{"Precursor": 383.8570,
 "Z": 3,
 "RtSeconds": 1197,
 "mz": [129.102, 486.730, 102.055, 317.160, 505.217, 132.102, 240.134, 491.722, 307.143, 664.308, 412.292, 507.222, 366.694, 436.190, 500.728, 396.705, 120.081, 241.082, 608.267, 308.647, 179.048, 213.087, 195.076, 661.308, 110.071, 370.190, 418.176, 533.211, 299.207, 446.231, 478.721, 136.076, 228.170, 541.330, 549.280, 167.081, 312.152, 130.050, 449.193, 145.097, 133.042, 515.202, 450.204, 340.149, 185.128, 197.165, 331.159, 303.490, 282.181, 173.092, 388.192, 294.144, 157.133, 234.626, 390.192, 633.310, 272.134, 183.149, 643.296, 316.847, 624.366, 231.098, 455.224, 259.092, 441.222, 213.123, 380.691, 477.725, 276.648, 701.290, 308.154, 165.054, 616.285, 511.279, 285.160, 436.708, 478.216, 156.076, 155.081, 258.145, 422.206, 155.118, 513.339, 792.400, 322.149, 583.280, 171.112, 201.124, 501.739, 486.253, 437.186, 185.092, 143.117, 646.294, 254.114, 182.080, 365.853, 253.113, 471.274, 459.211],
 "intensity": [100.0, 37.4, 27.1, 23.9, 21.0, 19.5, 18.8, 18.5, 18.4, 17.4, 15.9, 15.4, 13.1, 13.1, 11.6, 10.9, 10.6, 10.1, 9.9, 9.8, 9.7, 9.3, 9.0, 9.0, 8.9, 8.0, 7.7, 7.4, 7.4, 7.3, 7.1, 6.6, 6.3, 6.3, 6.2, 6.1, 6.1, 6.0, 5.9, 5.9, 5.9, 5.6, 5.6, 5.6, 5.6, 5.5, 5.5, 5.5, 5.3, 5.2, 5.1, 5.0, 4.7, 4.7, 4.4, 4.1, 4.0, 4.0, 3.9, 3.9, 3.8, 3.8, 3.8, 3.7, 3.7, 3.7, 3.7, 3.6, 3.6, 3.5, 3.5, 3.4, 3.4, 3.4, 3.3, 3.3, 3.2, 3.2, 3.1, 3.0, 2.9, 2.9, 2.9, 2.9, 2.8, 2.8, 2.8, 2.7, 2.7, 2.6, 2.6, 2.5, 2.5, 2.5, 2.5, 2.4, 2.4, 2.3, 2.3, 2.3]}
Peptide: EEVKDRC[+57.0215]TL
Probability: 99%
Elemental formula: C46H80N14O18S
Calculated mass: 1148.5496 Da
Precursor error: -0.3 ppm
Bonds covered: 6 of 8
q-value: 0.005
From protein: Cofilin-1 (CFL1, P23528)
Peak identities:
  102.055 a1
  132.102 y1
  133.042 imm. C(cam)
  231.098 a2
  234.626 b4-H2O++
  241.082 b2-H2O
  259.092 b2
  340.149 b3-H2O
  370.190 b6-H2O++
  388.192 y6-NH3++
  396.705 y6++
  446.231 y7++
  450.204 b7-H2O++
  459.211 b7++
  486.253 b4
  500.728 b8-H2O++
  533.211 DRC[+57.0215]T internal
  549.280 y4
  646.294 y5-H2O
  664.308 y5
  792.400 y6

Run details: Sample source (organism): Homo sapiens. Recorded for this sample: material: prefrontal cortex, sarkosyl-insoluble filament extract; clinical group: FTLD-TDP type C; extract: sarkosyl-insoluble, chymotrypsin digest; fraction: 1. Proteins were proteolysed with chymotrypsin. Instrument: Q Exactive Plus (fragmentation by HCD).